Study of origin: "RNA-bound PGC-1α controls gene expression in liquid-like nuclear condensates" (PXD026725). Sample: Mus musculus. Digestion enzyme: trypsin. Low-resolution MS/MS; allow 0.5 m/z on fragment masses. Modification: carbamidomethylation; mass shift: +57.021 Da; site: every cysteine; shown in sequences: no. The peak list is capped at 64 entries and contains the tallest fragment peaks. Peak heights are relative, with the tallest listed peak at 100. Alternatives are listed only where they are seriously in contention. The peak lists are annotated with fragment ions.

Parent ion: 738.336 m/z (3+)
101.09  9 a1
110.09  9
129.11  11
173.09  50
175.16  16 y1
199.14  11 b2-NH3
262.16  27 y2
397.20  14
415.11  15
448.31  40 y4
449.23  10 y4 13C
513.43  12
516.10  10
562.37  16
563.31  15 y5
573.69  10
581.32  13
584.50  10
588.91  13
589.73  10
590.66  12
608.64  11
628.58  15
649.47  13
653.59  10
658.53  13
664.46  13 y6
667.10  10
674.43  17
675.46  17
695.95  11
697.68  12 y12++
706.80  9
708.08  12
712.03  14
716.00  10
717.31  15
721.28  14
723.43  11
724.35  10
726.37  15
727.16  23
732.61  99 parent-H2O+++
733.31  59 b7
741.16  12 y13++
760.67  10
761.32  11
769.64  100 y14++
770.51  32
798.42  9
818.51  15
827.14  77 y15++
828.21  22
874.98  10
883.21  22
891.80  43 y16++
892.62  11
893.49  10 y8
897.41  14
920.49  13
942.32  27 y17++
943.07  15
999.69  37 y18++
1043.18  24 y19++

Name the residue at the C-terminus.
The residue is arginine (R).

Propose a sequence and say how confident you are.
QSDTEDGSSKRETQTDSVSR (0.99)

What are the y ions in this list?
y1, y2, y4, y5, y6, y8, y12, y13, y14, y15, y16, y17, y18 and y19.

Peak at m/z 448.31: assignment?
m/z 448.31: y4, the last 4 residues (SVSR), charge 1+.